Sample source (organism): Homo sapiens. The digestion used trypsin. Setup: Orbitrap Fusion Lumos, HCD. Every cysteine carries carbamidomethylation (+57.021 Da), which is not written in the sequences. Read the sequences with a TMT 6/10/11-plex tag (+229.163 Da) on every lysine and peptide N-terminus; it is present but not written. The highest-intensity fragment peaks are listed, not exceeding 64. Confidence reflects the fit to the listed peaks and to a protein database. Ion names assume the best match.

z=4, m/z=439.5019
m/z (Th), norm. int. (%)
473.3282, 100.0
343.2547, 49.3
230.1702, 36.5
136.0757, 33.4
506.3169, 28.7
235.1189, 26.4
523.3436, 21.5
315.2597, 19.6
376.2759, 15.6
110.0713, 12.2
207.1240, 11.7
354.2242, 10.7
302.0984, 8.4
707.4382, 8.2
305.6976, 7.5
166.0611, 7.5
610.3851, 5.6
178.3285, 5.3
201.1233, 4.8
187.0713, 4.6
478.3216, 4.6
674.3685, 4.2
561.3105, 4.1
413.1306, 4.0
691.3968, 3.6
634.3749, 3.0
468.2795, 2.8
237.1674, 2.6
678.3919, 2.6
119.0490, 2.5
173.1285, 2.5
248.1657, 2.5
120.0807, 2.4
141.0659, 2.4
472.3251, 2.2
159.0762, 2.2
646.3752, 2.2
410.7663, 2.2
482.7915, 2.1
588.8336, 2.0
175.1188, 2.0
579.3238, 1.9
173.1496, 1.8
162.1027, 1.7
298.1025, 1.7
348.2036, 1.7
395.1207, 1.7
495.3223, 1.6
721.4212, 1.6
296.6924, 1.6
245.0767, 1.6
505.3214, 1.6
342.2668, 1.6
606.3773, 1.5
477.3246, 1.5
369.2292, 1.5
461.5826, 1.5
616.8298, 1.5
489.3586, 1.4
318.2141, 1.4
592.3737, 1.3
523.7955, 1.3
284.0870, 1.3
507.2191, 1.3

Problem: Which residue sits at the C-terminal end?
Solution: It is lysine (K).

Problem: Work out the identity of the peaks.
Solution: 376.28 = y1 | 473.33 = y2 | 237.17 = y2^2 | 610.39 = y3 | 305.70 = y3^2 | 707.44 = y4 | 354.22 = y4^2 | 410.77 = y5^2 | 468.28 = y6^2 | 561.31 = y8^2 | 343.25 = b1 | 506.32 = b2 | 634.37 = b3 | 691.40 = b4 | 592.37 = y3-H2O | 523.80 = y7-H2O^2 | 616.83 = y9-NH3^2 | 674.37 = b4-NH3 | 315.26 = a1 | 478.32 = a2 | 606.38 = a3 | 159.08 = int GE-CO | 187.07 = int GE | 207.12 = int PH-CO | 235.12 = int PH | 245.08 = int ED | 284.09 = int GED-H2O | 302.10 = int GED | 348.20 = int LPH | 110.07 = immonium H | 136.08 = immonium Y | 230.17 = whole tag

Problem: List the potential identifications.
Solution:
1. IYQGEDLPHPK: very strong

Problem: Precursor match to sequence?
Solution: The error is +0.9 ppm, given a calculated m/z of 439.5015.

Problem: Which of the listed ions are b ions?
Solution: b1, b2, b3 and b4.